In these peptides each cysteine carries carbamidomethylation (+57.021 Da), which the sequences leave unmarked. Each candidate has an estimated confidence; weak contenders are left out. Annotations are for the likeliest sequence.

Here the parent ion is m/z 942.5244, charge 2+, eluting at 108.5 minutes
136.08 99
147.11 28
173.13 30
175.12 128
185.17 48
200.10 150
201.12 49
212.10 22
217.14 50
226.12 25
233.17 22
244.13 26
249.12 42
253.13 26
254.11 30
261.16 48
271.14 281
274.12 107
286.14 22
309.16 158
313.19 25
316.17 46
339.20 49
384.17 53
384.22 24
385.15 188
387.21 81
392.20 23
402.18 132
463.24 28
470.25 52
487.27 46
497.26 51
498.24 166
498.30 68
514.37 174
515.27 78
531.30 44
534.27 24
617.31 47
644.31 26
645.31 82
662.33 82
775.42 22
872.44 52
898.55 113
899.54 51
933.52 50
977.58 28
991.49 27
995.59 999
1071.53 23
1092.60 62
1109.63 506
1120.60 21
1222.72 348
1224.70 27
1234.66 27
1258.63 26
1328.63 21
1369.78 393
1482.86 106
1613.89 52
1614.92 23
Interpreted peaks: 995.59 y9; 1109.63 y10; 1369.78 y12; 1222.72 y11; 271.14 b3; 385.15 b4-NH3; 514.37 y4; 498.24 b5-NH3; 309.16 internal NPP; 200.10 b2; 402.18 b4; 175.12 y1; 274.12 internal AAM; 1482.86 y13; 645.31 b6-NH3; 662.33 b6; 387.21 internal AAML; 515.27 b5; 498.30 y9^2+; 1092.60 y10-NH3; 384.17 b4-H2O; 872.44 b8-NH3; 497.26 b5-H2O; 933.52 precursor-H2O^2+; 261.16 internal LF; 316.17 internal AML; 487.27 a5; 254.11 b3-NH3; 463.24 internal AMLF; 977.58 y9-H2O; 253.13 b3-H2O; 392.20 internal MLF; 212.10 internal NP; 775.42 b7; 233.17 internal LF-CO
Top candidate: QAAMLFINPPTADLLLR 99%
Calculated mass: 1883.0339 Da; Error: +0.2 ppm; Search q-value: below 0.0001; Measured neutral mass: 1883.034 Da; Residues whose order the peaks leave open: Q1-A2, P9-D13

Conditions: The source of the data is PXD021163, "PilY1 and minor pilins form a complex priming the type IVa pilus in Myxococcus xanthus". The specimen is from Myxococcus xanthus DK 1622. Experimental condition: strain: DK1622 derivative. enzyme=trypsin. The data come from Q Exactive.